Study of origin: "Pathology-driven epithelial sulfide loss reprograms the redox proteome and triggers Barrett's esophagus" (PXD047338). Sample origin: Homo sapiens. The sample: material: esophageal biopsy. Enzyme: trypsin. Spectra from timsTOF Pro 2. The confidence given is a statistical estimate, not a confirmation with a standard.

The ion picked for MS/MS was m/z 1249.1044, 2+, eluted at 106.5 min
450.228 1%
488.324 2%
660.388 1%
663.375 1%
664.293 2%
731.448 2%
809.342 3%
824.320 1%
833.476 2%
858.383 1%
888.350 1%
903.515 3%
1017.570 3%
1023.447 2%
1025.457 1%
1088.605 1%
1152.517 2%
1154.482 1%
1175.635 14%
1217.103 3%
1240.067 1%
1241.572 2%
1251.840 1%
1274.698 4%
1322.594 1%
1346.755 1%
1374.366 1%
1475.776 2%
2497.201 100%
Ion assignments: {"488.324": "y4", "731.448": "y7", "903.515": "y9", "1017.570": "y10", "1088.605": "y11", "1175.635": "y12", "1274.698": "y13", "809.342": "b7", "1023.447": "b9", "1322.594": "b12"}
Suggested sequence: GM[Oxidation]FLSQEDVEAVSANATAATTVLR [0.90]
Modifications: oxidation on M2
Formula: C105H173N29O39S
Calculated mass: 2496.2166 Da
Matched intensity: 21%
Backbone bonds with an ion: 9 of 23
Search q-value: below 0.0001
From protein: REST corepressor 1 (RCOR1, Q9UKL0)
Position in protein: 316-339
Neutral mass: 2496.194 Da